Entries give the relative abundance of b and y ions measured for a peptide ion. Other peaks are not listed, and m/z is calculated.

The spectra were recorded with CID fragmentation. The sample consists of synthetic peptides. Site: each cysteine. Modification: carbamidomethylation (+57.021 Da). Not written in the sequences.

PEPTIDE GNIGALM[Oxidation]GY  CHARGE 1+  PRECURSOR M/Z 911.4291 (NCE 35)
386.138|26.3 y3;413.214|3.5 b5
499.222|45.6 y4;526.298|24.6 b6
570.259|14.0 y5;627.281|59.7 y6
673.334|66.7 b7;730.355|40.4 b8
740.365|100.0 y7

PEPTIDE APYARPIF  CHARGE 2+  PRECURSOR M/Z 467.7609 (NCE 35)
166.086|5.0 y1;169.097|7.0 b2
332.160|5.0 b3;376.223|5.0 y3
383.716|19.0 y6(2+);385.221|15.0 b7(2+)
403.198|4.0 b4;432.242|100.0 y7(2+)
532.324|8.0 y4;559.299|7.0 b5
603.361|18.0 y5;766.425|35.0 y6
769.436|8.0 b7;863.477|1.0 y7

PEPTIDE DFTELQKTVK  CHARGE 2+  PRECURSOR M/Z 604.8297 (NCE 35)
246.181|6.0 y2;263.103|17.0 b2
302.195|2.0 y5(2+);347.229|22.0 y3
358.737|4.0 y6(2+);364.150|10.0 b3
423.258|5.0 y7(2+);431.719|1.0 b7(2+)
473.782|81.0 y8(2+);475.324|40.0 y4
493.193|8.0 b4;547.316|100.0 y9(2+)
716.466|50.0 y6;734.336|7.0 b6
845.509|38.0 y7;862.430|3.0 b7
946.557|41.0 y8;963.478|11.0 b8
1062.547|15.0 b9

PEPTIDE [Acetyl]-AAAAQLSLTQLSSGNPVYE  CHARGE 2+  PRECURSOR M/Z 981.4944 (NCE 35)
311.124|19.0 y2;327.166|7.0 b4
410.192|1.0 y3;455.225|10.0 b5
507.245|54.0 y4;568.309|26.0 b6
621.288|15.0 y5;655.341|10.0 b7
678.309|13.0 y6;765.341|25.0 y7
768.425|9.0 b8;852.373|48.0 y8
869.473|28.0 b9;965.457|17.0 y9
997.531|10.0 b10;1093.516|12.0 y10
1110.615|100.0 b11;1194.564|14.0 y11
1197.647|58.0 b12;1284.679|8.0 b13
1307.648|3.0 y12;1341.701|8.0 b14
1394.680|8.0 y13;1455.744|39.0 b15
1507.764|7.0 y14;1635.822|4.0 y15
1651.865|24.0 b17

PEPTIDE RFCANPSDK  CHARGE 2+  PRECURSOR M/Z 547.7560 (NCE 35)
262.140|16.3 y2;268.126|2.0 b4(2+)
304.177|4.1 b2;325.147|4.1 b5(2+)
349.172|6.1 y3;373.674|4.1 b6(2+)
396.171|2.0 y7(2+);446.225|40.8 y4
464.207|12.2 b3;469.705|8.2 y8(2+)
474.703|14.3 b8(2+);535.245|65.3 b4
560.267|8.2 y5;631.305|12.2 y6
649.287|100.0 b5;746.340|6.1 b6
791.335|6.1 y7;833.372|32.6 b7
938.404|8.2 y8;948.399|63.3 b8

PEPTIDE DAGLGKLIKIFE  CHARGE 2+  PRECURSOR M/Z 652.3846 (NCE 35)
187.071|4.0 b2;244.093|35.0 b3
295.129|62.0 y2;357.177|14.0 b4
408.213|10.0 y3;414.198|9.0 b5
448.782|1.0 b9(2+);474.300|7.0 y8(2+)
505.324|31.0 b10(2+);530.842|12.0 y9(2+)
536.308|45.0 y4;542.293|10.0 b6
559.353|49.0 y10(2+);578.858|51.0 b11(2+)
594.871|91.0 y11(2+);655.377|7.0 b7
762.476|33.0 y6;768.461|85.0 b8
890.571|15.0 y7;896.556|40.0 b9
947.592|65.0 y8;1009.640|100.0 b10
1060.677|4.0 y9;1117.698|5.0 y10
1156.709|4.0 b11

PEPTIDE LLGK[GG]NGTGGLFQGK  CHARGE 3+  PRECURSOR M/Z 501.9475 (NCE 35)
204.134|2.0 y2;227.175|26.0 b2
284.197|1.0 b3;296.676|2.0 y5(2+)
325.187|1.0 y6(2+);332.193|3.0 y3
353.698|7.0 y7(2+);399.727|6.0 b7(2+)
404.222|4.0 y8(2+);428.238|5.0 b8(2+)
456.749|2.0 b9(2+);479.261|22.0 y4
513.291|2.0 b10(2+);526.335|2.0 b4
586.825|1.0 b11(2+);592.345|4.0 y5
610.823|4.0 y11(2+);639.333|100.0 y12(2+)
640.378|83.0 b5;649.367|9.0 y6
650.854|5.0 b12(2+);679.365|3.0 b13(2+)
695.875|18.0 y13(2+);697.399|5.0 b6
706.388|18.0 y7;798.447|3.0 b7
807.436|1.0 y8

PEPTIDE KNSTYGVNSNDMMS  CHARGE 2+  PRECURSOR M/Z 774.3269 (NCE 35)
237.090|4.0 y2;243.145|1.0 b2
330.177|2.0 b3;368.131|2.0 y3
431.225|5.0 b4;432.714|3.0 b8(2+)
483.158|6.0 y4;533.252|4.0 b10(2+)
590.765|5.0 b11(2+);594.288|19.0 b5
597.201|2.0 y5;651.310|100.0 b6
656.285|12.0 b12(2+);684.233|13.0 y6
721.806|76.0 b13(2+);750.378|62.0 b7
798.276|28.0 y7;864.421|11.0 b8
897.344|2.0 y8;951.453|4.0 b9
954.366|17.0 y9;1065.496|4.0 b10
1117.429|9.0 y10;1180.523|6.0 b11
1218.477|2.0 y11;1305.509|7.0 y12
1311.563|18.0 b12;1419.552|2.0 y13

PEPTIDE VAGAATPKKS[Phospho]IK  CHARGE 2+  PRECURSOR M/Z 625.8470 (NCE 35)
228.134|3.0 b3;260.197|26.0 y2
299.171|7.0 b4;348.706|4.0 b8(2+)
370.208|9.0 b5;412.753|7.0 b9(2+)
427.195|8.0 y3;441.246|4.0 y7(2+)
471.256|10.0 b6;476.765|4.0 y8(2+)
496.252|4.0 b10(2+);540.794|34.0 y10(2+)
552.794|10.0 b11(2+);555.290|24.0 y4
568.309|100.0 b7;576.313|16.0 y11(2+)
683.385|6.0 y5;696.404|7.0 b8
780.438|31.0 y6;824.499|52.0 b9
881.486|17.0 y7;952.523|10.0 y8
991.497|1.0 b10;1023.560|4.0 y9
1080.581|2.0 y10;1104.581|4.0 b11

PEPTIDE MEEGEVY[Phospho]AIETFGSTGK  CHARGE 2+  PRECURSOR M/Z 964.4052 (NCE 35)
305.182|5.0 y3;390.133|8.0 b3
392.214|8.0 y4;413.701|2.0 y8(2+)
447.154|5.0 b4;449.235|31.0 y5
470.243|6.0 y9(2+);505.761|2.0 y10(2+)
576.197|21.0 b5;596.304|33.0 y6
627.276|1.0 y11(2+);675.265|21.0 b6
676.810|3.0 y12(2+);697.352|69.0 y7
741.332|4.0 y13(2+);769.842|11.0 y14(2+)
826.394|97.0 y8;834.364|54.0 y15(2+)
898.885|12.0 y16(2+);918.295|48.0 b7
939.478|57.0 y9;989.332|20.0 b8
1010.515|66.0 y10;1102.416|49.0 b9
1231.459|56.0 b10;1253.545|100.0 y11
1332.506|21.0 b11;1352.613|66.0 y12
1479.575|12.0 b12;1481.656|5.0 y13
1536.596|9.0 b13;1538.677|27.0 y14
1623.628|7.0 b14;1667.720|4.0 y15
1724.676|4.0 b15;1781.698|5.0 b16

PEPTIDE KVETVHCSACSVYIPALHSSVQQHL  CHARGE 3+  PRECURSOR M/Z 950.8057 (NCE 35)
347.698|1.0 b6(2+);356.193|4.0 y6(2+)
357.213|3.0 b3;397.219|3.0 y3
427.713|12.0 b7(2+);468.238|5.0 y8(2+)
471.229|3.0 b8(2+);506.748|3.0 b9(2+)
525.278|4.0 y4;557.329|7.0 b5
560.299|16.0 y10(2+);586.763|2.0 b10(2+)
608.825|45.0 y11(2+);624.346|4.0 y5
630.279|7.0 b11(2+);665.367|14.0 y12(2+)
679.813|20.0 b12(2+);694.388|10.0 b6
711.378|12.0 y6;746.899|11.0 y13(2+)
761.345|50.0 b13(2+);796.433|5.0 y14(2+)
798.410|14.0 y7;817.887|86.0 b14(2+)
839.949|5.0 y15(2+);854.419|4.0 b7
866.413|10.0 b15(2+);901.932|15.0 b16(2+)
919.965|15.0 y16(2+);935.469|21.0 y8
941.451|34.0 b8;958.474|2.0 b17(2+)
998.999|4.0 y18(2+);1012.488|5.0 b9
1027.003|17.0 b18(2+);1048.553|6.0 y9
1070.519|15.0 b19(2+);1079.014|10.0 y19(2+)
1114.035|4.0 b20(2+);1119.591|5.0 y10
1147.544|25.0 y20(2+);1163.570|12.0 b21(2+)
1172.519|5.0 b10;1197.078|4.0 y21(2+)
1216.643|100.0 y11;1227.599|13.0 b22(2+)
1247.602|6.0 y22(2+);1259.551|4.0 b11
1291.628|22.0 b23(2+);1312.123|5.0 y23(2+)
1329.727|8.0 y12;1358.619|7.0 b12
1360.158|5.0 b24(2+);1361.657|7.0 y24(2+)
1492.791|7.0 y13;1521.682|5.0 b13
1634.766|17.0 b14

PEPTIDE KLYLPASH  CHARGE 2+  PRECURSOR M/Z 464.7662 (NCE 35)
156.077|54.0 y1;242.186|16.0 b2
243.109|16.0 y2;262.645|1.0 y5(2+)
308.197|2.0 b5(2+);314.146|3.0 y3
343.715|2.0 b6(2+);344.177|2.0 y6(2+)
387.231|6.0 b7(2+);400.719|4.0 y7(2+)
405.250|12.0 b3;411.199|99.0 y4
518.334|37.0 b4;524.283|27.0 y5
615.386|2.0 b5;686.424|12.0 b6
687.346|100.0 y6;773.456|55.0 b7
800.430|88.0 y7